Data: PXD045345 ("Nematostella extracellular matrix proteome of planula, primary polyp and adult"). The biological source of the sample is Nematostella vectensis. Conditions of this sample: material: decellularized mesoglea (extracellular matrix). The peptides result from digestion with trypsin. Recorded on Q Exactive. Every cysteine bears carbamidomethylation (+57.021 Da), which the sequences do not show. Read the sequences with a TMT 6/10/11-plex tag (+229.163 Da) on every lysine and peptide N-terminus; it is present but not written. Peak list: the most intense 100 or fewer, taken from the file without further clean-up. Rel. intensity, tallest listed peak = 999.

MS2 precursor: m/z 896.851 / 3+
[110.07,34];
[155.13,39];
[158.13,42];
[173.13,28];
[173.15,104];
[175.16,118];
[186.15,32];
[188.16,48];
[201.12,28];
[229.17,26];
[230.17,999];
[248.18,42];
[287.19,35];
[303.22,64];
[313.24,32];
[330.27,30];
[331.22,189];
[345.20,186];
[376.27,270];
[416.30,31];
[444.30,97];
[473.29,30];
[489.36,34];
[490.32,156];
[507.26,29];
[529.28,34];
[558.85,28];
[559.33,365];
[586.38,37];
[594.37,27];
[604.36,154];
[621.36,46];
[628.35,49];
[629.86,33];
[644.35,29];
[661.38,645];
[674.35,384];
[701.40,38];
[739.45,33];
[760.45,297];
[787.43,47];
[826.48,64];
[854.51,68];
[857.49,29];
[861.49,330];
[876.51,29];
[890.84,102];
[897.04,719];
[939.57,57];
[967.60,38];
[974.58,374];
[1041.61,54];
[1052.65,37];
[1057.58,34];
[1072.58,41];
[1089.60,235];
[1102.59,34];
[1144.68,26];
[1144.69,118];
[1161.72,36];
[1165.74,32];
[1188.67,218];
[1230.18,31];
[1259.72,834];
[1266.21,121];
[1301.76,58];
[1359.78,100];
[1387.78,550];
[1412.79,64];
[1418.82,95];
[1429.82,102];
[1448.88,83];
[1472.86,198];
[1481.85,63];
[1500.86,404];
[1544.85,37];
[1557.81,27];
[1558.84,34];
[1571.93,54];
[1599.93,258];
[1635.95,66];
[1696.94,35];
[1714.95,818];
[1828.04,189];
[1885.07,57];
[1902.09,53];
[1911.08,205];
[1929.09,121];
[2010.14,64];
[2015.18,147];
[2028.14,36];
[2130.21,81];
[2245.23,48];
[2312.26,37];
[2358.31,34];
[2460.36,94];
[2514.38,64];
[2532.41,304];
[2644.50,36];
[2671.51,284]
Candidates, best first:
#1 TIDDLKDQIVDLTVGNNK (99%)
Mods: only the fixed ones
Molecular formula: C109[13C]12H205N26[15N]3O38
Calculated mass: 2687.5314 Da
Explained intensity: 73%
Bonds covered: 17 of 17
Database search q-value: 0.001
From protein: Keratin, type I cytoskeletal 9 (KRT9, P35527)
Position in protein: 207-224
Taxon: Homo sapiens
Neutral mass: 2687.531 Da
Specificity: one end was not made by the enzyme
Order not fixed by the main ion series: none
Marked peaks: 230.17 [whole tag], 1259.72 [b7], 1714.95 [b11], 661.38 [y4], 1387.78 [b8], 1500.86 [b9], 674.35 [b4], 974.58 [y7], 559.33 [b3], 861.49 [y6], 760.45 [y5], 376.27 [y1], 1599.93 [b10], 1089.60 [y8], 1188.67 [y9], 1911.08 [b13-H2O], 1472.86 [a9], 1828.04 [b12], 331.22 [b1], 490.32 [y2], 604.36 [y3], 2015.18 [y14], 1929.09 [b13], 1144.69 [b6], 890.84 [precursor-H2O+++], 1429.82 [y11], 1359.78 [a8], 444.30 [b2], 2130.21 [y15], 303.22 [a1], 1412.79 [y11-NH3], 2010.14 [b14-H2O], 1301.76 [y10], 1885.07 [y13-NH3], 1571.93 [a10], 1902.09 [y13], 2245.23 [y16], 787.43 [b5], 621.36 [b7-H2O++], 1072.58 [y8-NH3], 701.40 [internal DDLK], 1544.85 [y12], 586.38 [internal DLK], 2028.14 [b14], 1696.94 [b11-H2O], 2358.31 [y17], 416.30 [a2], 473.29 [y2-NH3], 644.35 [y4-NH3], 201.12 [internal TV], 173.13 [internal TV-CO]